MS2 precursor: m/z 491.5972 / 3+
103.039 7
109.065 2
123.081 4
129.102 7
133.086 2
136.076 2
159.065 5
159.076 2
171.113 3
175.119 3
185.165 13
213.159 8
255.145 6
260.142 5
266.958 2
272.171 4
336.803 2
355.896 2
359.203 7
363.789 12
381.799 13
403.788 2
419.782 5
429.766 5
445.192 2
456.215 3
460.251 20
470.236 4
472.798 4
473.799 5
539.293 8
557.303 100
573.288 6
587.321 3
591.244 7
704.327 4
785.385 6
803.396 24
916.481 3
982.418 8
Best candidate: LVMKDSEIPTSPR 99%
Monoisotopic mass: 1471.7705 Da
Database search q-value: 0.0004
Species: Synechocystis sp.
Neutral mass: 1471.770 Da
Annotation:
175.119 y1+ +R
272.171 y2+ +P
359.203 y3+ +S
460.251 y4+ +T
557.303 y5+ +P
213.159 b2+ +LV
587.321 b5+ +MKD
803.396 b7+ +SE
916.481 b8+ +I
255.145 y2-NH3+
539.293 y5-H2O+
785.385 b7-H2O+
185.165 a2+
260.142 int. MK
445.192 int. DSEI

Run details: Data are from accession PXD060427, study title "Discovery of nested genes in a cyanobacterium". Source organism: Synechocystis sp. PCC 6803. Sample details: strain: PCC 6803 wild type; material: cells; genotype: wild type carrying rhamnose-inducible FLAG-tagged protein plasmid; medium: CD medium, high-density cultivation; time: 24 h after rhamnose induction; extract: anti-FLAG co-immunoprecipitation eluate. The proteins had been digested by trypsin. Instrument for these spectra: Q Exactive HF. The peak lists were processed by MaxQuant, which moves fragments of known charge to their 1+ m/z.